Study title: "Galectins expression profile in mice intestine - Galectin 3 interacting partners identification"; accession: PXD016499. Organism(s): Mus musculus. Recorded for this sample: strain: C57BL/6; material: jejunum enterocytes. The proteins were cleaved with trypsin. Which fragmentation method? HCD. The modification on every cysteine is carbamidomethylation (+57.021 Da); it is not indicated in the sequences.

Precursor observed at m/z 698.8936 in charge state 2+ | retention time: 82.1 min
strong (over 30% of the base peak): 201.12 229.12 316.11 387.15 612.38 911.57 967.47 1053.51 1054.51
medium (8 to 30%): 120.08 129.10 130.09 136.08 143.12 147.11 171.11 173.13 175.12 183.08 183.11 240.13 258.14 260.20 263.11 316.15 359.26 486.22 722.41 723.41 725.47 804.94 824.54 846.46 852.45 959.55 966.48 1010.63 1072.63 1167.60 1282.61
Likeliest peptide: (+42.01)-SADAVSVIPVLQR - good
Modifications: acetylation on the N-terminus
Chemical formula: C61H105N17O20
Theoretical neutral mass: 1395.7722 Da
Precursor mass error: +0.3 ppm
Explained intensity: 34%
Bonds covered: 7 of 12
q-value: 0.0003
Protein match: ADP-sugar pyrophosphatase (Nudt5, Q9JKX6)
Protein's organism: Mus musculus
Order not shown by the fragments: S1-D3, P9-Q12
Fragment assignments: y8 (911.57) | b3 (316.11) | b4 (387.15) | y5 (612.38) | y6 (725.47) | y1 (175.12) | b5 (486.22) | internal AVS-H2O (240.13) | y7 (824.54) | y9 (1010.63) | b2-H2O (183.08) | internal AVS (258.14)